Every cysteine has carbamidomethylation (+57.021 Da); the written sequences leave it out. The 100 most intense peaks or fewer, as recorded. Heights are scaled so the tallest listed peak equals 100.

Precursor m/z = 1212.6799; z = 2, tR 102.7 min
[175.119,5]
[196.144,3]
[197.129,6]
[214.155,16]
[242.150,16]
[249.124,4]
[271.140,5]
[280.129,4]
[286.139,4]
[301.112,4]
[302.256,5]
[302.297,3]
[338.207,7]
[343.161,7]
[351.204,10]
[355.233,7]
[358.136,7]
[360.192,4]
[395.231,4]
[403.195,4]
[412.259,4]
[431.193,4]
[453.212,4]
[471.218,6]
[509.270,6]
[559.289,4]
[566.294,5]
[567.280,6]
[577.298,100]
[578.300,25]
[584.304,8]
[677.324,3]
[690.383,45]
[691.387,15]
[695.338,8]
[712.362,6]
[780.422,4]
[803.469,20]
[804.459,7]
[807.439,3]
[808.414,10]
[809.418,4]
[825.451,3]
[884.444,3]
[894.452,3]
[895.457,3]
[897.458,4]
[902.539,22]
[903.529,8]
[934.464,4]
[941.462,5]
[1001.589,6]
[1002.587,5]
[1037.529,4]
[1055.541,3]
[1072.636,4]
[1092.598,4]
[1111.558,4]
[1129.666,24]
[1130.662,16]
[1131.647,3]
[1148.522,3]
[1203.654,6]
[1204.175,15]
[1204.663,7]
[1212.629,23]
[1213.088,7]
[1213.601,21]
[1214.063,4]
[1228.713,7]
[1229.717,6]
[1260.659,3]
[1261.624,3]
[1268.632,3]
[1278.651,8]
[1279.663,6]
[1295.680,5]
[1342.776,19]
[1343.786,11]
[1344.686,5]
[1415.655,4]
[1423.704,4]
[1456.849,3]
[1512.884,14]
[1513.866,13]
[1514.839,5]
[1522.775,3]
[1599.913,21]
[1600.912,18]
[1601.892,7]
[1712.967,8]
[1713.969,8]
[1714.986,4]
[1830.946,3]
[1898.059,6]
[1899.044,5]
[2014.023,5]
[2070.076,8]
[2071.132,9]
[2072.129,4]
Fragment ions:
y(3): 351.204
y(5): 577.298
y(6): 690.383
y(7): 803.469
y(8): 902.539
y(9): 1001.589
y(10): 1072.636
y(11): 1129.666
y(12): 1228.713
y(13): 1342.776
y(15): 1512.884
y(16): 1599.913
y(17): 1712.967
y(19): 1898.059
b(2): 242.150
b(3): 355.233
b(4): 412.259
b(6): 584.304
b(7): 712.362
b(8): 825.451
b(13): 1295.680
y(5)-H2O: 559.289
b(3)-NH3: 338.207
b(4)-NH3: 395.231
b(5)-H2O: 509.270
b(6)-H2O: 566.294
b(6)-NH3: 567.280
b(7)-NH3: 695.338
b(8)-H2O: 807.439
b(8)-NH3: 808.414
b(9)-H2O: 894.452
b(13)-NH3: 1278.651
a(2): 214.155
precursor-H2O^2: 1203.654
precursor-NH3^2: 1204.175
internal NVG: 271.140
internal LGN(+0.98): 286.139
internal N(+0.98)GQ: 301.112
internal LGN(+0.98)G: 343.161
internal GN(+0.98)GQ: 358.136
internal PEGF: 431.193
y(5) 13C: 578.300
y(6) 13C: 691.387
b(8)-NH3 13C: 809.418
b(9)-H2O 13C: 895.457
y(9) 13C: 1002.587
y(11) 13C: 1130.662
y(12) 13C: 1229.717
b(13)-NH3 13C: 1279.663
y(13) 13C: 1343.786
y(16) 13C: 1600.912
y(17) 13C: 1713.969
y(17) 13C2: 1714.986
Likeliest peptide: QILGN(+0.98)GQLSGLNVGAVVILPEGFK, confident
Mods: deamidation on N5 | Theoretical neutral mass: 2423.3424 Da | Error: +1.2 ppm | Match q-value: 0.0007 | Organism: Ectocarpus siliculosus | Residues whose order the peaks leave open: Q1-I2, G10-L11, P20-E21, G22-K24

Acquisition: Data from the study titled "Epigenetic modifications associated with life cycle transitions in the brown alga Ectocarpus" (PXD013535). Taxon: Ectocarpus siliculosus. Conditions of this sample: strain: Ec32; material: histones from isolated nuclei; extract: acid-extracted histones, SDS-PAGE gel band, protease digest. The digesting enzyme was trypsin. Spectra were recorded on Q Exactive HF-X using HCD fragmentation.